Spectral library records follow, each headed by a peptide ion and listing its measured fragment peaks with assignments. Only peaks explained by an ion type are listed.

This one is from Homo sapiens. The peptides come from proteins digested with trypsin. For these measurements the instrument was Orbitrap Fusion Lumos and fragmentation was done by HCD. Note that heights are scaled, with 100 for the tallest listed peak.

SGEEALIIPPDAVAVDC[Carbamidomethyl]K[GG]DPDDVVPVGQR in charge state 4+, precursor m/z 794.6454
278.664	18	y_5++
310.140	5	PPD internal
360.197	6	y_3
403.149	5	b_4
459.266	5	y_4
474.184	9	b_5
480.246	8	y_12+++
541.286	5	y_10++
551.280	6	PPDAVA internal
556.320	100	y_5
569.254	11	b_6-H2O
587.267	26	b_6
655.390	12	y_6
672.354	4	a_7
682.341	7	b_7-H2O
700.351	26	b_7
754.458	6	y_7
788.379	13	y_21+++
813.444	12	b_8
869.487	5	y_8
942.440	6	y_16++
1081.564	23	y_10
1196.600	4	y_11
Match probability: 99%

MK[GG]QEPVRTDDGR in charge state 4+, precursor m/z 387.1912
158.092	6	y_1-NH3
169.133	13	PV-CO internal
175.118	19	y_1
197.129	7	PV internal
215.115	6	y_2-NH3
232.140	91	y_2
305.826	8	y_8+++
347.168	21	y_3
360.175	11	y_6++
374.182	10	b_2
409.710	14	y_7++
449.725	7	y_8-NH3++
458.235	100	y_8++
502.242	14	b_3
513.750	11	y_9-H2O++
522.755	11	y_9++
563.240	14	y_5
577.784	5	y_10-H2O++
578.274	13	y_10-NH3++
586.784	15	y_10++
587.284	15	y_10++ isotope
684.328	31	PVRTDD internal
702.313	9	y_6-NH3
801.382	7	y_7-NH3
Match probability: 99%